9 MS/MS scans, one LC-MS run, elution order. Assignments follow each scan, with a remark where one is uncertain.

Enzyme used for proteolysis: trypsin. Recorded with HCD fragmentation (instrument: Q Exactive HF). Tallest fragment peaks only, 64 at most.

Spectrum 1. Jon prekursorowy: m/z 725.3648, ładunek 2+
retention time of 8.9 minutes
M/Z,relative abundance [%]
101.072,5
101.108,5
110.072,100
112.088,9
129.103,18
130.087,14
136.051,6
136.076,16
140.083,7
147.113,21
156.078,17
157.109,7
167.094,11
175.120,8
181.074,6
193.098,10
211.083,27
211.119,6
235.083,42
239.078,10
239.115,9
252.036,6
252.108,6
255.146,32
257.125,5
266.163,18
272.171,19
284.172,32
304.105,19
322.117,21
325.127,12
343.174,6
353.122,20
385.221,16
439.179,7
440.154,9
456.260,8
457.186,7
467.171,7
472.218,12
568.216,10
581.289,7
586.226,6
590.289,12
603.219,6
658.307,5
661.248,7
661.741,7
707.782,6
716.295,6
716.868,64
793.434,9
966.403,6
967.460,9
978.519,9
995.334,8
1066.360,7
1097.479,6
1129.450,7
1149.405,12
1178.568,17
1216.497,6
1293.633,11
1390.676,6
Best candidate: none found

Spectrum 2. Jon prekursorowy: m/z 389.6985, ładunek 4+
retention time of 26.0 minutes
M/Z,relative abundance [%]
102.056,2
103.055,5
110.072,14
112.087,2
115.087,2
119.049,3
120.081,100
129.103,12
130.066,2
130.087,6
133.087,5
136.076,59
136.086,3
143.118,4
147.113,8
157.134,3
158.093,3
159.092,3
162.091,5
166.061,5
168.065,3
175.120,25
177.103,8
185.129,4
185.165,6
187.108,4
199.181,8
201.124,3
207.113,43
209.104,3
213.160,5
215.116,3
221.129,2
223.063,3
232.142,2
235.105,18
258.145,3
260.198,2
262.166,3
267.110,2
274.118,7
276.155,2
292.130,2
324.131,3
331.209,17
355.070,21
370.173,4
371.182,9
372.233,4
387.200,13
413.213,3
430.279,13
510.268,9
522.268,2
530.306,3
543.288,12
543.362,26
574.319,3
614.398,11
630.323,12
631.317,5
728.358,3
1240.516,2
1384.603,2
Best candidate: VADHVGFTFAPHEK picked at isotope +1
Assignment confidence: 90%
Other contenders: nothing close
Chemical formula: C72H103N19O20; Stretches of unproven order: A2-V5, G6-A10
Peak annotations: y1 +K (147.11), y2 +E (276.16), y3 +H (413.21), y3++ (207.11), y4 +P (510.27), y13++ (728.36), b5 (522.27), y1-H2O (129.10), y1-NH3 (130.09), y2-NH3++ (130.07), b12-H2O++ (631.32), a2 (143.12), a3 (258.15), int(ADH) (324.13), imm(E) (102.06), imm(H) (110.07), imm(F) (120.08)

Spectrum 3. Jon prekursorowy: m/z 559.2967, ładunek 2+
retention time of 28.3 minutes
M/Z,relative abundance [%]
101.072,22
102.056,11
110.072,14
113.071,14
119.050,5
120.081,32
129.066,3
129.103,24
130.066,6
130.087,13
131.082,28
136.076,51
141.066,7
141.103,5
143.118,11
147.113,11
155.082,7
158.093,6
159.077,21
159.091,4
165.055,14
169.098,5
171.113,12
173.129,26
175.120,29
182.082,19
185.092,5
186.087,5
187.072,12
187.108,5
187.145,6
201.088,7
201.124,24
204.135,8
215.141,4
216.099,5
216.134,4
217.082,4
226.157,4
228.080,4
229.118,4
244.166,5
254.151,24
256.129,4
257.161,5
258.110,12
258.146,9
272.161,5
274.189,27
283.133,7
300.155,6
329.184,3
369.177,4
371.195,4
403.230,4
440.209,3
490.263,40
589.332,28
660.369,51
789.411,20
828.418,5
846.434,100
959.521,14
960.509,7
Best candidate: no confident match

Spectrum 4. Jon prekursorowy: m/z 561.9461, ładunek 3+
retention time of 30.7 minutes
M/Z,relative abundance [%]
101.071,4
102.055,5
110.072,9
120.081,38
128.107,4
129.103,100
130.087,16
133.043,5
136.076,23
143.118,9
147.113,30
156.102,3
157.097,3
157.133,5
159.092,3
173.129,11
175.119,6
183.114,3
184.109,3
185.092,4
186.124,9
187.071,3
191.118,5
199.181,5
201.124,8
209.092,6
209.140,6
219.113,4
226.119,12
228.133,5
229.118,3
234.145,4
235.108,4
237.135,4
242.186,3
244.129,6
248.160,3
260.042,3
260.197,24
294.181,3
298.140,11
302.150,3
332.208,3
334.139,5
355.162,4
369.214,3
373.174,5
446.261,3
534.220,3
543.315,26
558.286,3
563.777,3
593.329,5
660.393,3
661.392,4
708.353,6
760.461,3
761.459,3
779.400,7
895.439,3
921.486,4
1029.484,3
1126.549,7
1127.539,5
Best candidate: no confident match

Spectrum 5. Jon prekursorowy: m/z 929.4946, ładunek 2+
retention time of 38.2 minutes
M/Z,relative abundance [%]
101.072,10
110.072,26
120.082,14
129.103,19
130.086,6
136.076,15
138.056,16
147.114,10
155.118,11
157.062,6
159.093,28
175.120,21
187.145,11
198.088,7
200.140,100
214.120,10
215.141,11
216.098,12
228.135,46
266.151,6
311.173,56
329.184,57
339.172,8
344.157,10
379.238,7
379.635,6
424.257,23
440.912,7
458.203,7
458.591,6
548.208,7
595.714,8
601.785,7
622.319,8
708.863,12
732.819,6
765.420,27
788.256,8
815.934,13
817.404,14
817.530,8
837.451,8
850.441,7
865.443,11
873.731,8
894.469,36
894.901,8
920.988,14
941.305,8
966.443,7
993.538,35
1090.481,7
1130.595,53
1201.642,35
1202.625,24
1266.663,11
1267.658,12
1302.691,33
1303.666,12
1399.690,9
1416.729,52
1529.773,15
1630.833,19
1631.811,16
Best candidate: [Carbamidomethyl]-GITINTAHVEYNSLIR
Assignment confidence: 70%
Other contenders: nothing close
Peak annotations: y1 +R (175.12), y6 (765.42), y7 +E (894.47), y8 +V (993.54), y9 +H (1130.60), y10 +A (1201.64), y11 +T (1302.69), y12 +N (1416.73), y12++ (708.86), y14 +TI (1630.83), y14++ (815.93), b2 +[Carbamidomethyl]-GI (228.14), b3 +T (329.18), b8 (865.44), y12-NH3 (1399.69), b3-H2O (311.17), b4-H2O (424.26), a2 (200.14), p-NH3++ (920.99), int(IT-CO) (187.15), int(NT-H2O) (198.09), int(IT) (215.14), int(NT) (216.10), imm(H) (110.07), imm(Y) (136.08)

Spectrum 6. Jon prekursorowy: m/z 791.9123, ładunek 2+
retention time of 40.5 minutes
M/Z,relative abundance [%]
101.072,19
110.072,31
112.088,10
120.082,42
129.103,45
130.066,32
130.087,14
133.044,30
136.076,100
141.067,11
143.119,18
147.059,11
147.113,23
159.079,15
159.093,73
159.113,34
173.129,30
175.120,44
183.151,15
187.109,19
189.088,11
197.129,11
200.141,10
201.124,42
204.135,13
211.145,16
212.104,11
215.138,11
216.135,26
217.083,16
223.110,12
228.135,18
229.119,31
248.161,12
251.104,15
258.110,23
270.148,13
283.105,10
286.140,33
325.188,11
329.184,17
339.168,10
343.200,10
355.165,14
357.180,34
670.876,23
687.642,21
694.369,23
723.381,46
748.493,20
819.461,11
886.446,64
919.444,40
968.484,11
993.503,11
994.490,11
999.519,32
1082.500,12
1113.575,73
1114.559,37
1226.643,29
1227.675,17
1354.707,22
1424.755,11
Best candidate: unidentified

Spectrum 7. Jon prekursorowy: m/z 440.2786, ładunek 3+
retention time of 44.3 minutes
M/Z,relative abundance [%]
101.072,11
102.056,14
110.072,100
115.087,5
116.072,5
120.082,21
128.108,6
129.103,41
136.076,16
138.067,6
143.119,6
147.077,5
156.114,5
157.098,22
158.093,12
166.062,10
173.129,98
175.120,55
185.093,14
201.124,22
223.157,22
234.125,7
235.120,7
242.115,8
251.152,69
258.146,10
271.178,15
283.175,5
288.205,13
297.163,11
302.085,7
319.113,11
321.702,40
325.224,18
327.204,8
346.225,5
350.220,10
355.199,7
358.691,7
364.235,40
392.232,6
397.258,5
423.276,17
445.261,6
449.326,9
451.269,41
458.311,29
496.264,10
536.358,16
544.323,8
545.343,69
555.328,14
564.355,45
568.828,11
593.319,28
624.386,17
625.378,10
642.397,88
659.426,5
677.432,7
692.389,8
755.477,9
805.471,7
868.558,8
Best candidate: unknown

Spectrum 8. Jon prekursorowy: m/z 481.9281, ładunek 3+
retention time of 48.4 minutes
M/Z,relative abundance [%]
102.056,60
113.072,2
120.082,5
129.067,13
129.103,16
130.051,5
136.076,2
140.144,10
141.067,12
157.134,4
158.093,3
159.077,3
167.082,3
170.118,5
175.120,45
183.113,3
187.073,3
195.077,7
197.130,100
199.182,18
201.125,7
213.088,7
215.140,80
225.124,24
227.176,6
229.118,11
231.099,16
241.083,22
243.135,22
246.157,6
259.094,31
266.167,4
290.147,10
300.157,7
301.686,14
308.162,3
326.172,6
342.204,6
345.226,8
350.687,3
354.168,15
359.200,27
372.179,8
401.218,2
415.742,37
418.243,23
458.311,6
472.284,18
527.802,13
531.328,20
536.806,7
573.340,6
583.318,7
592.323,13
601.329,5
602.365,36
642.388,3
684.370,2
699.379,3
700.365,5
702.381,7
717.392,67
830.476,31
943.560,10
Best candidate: unidentified

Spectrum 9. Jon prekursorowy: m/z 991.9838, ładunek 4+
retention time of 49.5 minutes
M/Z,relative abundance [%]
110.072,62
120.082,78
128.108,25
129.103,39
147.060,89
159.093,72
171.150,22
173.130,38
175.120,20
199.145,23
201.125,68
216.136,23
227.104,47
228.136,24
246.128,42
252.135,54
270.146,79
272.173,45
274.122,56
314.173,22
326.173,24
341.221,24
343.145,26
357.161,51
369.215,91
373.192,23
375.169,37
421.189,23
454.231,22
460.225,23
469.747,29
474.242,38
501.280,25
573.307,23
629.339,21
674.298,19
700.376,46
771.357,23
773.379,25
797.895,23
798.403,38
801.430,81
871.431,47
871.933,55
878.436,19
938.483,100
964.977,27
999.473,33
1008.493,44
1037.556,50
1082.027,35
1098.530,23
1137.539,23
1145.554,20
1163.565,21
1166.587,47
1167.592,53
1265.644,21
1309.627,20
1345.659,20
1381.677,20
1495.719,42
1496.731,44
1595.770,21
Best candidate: no reliable match